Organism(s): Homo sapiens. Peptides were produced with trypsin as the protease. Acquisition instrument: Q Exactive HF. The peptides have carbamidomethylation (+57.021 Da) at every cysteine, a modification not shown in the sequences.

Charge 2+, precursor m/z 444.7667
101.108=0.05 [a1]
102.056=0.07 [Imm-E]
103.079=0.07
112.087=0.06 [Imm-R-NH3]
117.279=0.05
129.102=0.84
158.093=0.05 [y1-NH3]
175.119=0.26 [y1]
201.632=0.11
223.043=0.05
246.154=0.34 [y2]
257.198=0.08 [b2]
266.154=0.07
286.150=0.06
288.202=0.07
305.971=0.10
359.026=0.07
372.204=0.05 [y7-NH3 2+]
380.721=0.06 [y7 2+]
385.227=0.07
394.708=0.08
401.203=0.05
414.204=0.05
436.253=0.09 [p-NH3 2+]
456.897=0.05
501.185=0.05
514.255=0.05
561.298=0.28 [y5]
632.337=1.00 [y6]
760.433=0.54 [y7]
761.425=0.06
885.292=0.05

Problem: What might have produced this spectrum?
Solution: KKASVEAR - 0.99

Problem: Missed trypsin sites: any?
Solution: Yes: after K1 and K2 (2 in all).

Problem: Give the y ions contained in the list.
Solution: y1, y2, y5, y6 and y7.